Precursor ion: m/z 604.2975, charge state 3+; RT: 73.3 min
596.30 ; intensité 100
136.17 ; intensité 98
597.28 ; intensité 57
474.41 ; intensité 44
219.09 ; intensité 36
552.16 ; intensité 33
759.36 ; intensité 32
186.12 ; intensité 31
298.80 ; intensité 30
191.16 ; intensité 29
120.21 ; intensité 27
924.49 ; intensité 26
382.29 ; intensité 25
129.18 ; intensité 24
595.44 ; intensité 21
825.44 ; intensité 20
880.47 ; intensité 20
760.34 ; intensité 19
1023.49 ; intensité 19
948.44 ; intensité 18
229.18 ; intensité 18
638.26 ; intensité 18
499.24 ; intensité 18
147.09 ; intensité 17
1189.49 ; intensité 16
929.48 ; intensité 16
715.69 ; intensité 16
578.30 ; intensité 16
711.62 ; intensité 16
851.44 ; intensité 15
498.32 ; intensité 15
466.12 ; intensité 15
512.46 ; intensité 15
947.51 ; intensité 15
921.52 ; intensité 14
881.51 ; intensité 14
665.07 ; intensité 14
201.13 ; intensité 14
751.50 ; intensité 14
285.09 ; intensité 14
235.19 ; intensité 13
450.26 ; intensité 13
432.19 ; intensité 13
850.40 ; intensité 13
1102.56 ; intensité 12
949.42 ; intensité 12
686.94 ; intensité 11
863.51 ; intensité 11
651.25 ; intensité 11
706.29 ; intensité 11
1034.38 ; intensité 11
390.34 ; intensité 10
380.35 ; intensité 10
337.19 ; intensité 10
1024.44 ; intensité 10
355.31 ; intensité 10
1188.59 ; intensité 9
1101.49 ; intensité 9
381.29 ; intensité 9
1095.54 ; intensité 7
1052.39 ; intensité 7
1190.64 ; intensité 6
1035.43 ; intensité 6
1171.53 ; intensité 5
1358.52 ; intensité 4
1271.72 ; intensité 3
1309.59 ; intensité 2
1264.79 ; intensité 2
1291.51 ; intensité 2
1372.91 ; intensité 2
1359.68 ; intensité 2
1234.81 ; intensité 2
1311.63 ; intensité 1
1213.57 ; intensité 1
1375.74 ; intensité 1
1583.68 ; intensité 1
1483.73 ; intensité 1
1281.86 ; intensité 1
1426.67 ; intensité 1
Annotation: 147.09 y1 +K; 355.31 y3 +AH; 499.24 y5 +GS; 596.30 y6 +P; 298.80 y6++; 759.36 y7 +Y; 380.35 y7++; 929.48 y9 +GL; 1101.49 y11 +GD; 1188.59 y12 +S; 651.25 y13++ +L; 1358.52 y14 +G; 715.69 y15++ +A; 219.09 b2 +FA; 382.29 b3 +Y; 1052.39 b11; 129.18 y1-H2O; 337.19 y3-H2O; 578.30 y6-H2O; 1171.53 y12-NH3; 201.13 b2-H2O; 191.16 a2; 136.17 imm(Y); 760.34 y7 iso1; 1359.68 y14 iso1
ID: FAYAGLSGDGLYPGSAHK (confidence 99%)
Chemical formula: C83H119N21O25 | Share of listed intensity explained: 44% | Bond coverage: 12 of 17 | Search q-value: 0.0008 | Order not fixed by the main ion series: F1-A2, G8-D9, G10-L11, G14-S15, A16-H17

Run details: The sample originates from Danio rerio. The protease used was trypsin. Spectra from LTQ Orbitrap, fragmentation method HCD. Fragment m/z values are accurate only to about 0.5.